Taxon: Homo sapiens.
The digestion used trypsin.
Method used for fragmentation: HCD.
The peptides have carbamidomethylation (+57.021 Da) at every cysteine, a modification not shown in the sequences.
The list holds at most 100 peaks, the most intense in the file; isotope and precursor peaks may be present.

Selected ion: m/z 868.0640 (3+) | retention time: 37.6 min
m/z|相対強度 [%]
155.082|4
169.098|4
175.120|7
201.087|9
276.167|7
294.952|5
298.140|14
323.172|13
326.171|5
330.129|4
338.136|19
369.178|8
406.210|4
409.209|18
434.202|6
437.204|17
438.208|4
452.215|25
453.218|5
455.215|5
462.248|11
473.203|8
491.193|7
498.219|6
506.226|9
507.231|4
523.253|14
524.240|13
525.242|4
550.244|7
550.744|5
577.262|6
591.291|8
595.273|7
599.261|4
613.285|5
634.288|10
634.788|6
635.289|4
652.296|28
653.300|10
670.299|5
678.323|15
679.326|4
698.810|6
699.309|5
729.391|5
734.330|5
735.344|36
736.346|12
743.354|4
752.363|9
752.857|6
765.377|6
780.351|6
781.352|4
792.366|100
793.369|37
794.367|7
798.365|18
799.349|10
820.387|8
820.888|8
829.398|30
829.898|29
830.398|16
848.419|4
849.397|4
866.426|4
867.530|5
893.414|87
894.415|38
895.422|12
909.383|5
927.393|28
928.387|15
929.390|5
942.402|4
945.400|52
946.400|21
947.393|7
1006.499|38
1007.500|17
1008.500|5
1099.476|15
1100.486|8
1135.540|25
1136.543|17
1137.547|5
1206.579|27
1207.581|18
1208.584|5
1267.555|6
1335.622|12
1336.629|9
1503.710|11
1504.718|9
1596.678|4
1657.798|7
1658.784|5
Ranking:
  EPEVSAGQM[Oxidation]PGPAEAELTGGSEWTR [high, 99%]
Formula: C109H168N30O42S
Mass error: +1.9 ppm
Intensity explained: 84%
Bonds covered: 17 of 24
Protein: 5-hydroxytryptamine receptor 3E (HTR3E, A5X5Y0)
Position in protein: 384-408
Order taken from the database: E1-V4, S5-A6, G7-Q8, P10-G11, P12-A13
Interpreted peaks: y1 (175.120); y2 (276.167); y3 (462.248); y4 (591.291); y5 (678.323); y6 (735.344); y7 (792.366); y8 (893.414); y9 (1006.499); y10 (1135.540); y11 (1206.579); y12 (1335.622); y14 (1503.710); y14++ (752.363); y16 (1657.798); y16++ (829.398); b4 (455.215); b6 (613.285); b8 (798.365); b9 (945.400); b11 (1099.476); b13 (1267.555); b16 (1596.678); y14-H2O++ (743.354); y16-H2O++ (820.387); b3-H2O (338.136); b4-H2O (437.204); b5-H2O (524.240); b6-H2O (595.273); b7-H2O (652.296); b8-H2O (780.351); b9-H2O (927.393); internal PG (155.082); internal PA (169.098); internal AE (201.087); internal PAE (298.140); internal PGPA (323.172); internal PEV (326.171); internal EAE (330.129); internal PAEA (369.178); internal PGPAE (452.215); internal PAEAE (498.219); internal PGPAEA (523.253); b4-H2O M+1 (438.208); internal PGPAE M+1 (453.218); b5-H2O M+1 (525.242); b7-H2O M+1 (653.300); y5 M+1 (679.326); y6 M+1 (736.346); b8-H2O M+1 (781.352); y7 M+1 (793.369); y7 M+2 (794.367); y16-H2O++ M+1 (820.888); y16++ M+1 (829.898); y16++ M+2 (830.398); y8 M+1 (894.415); y8 M+2 (895.422); b9 M+1 (946.400); y9 M+1 (1007.500); y9 M+2 (1008.500); b11 M+1 (1100.486); y10 M+1 (1136.543); y10 M+2 (1137.547); y11 M+1 (1207.581); y11 M+2 (1208.584); y12 M+1 (1336.629); y14 M+1 (1504.718)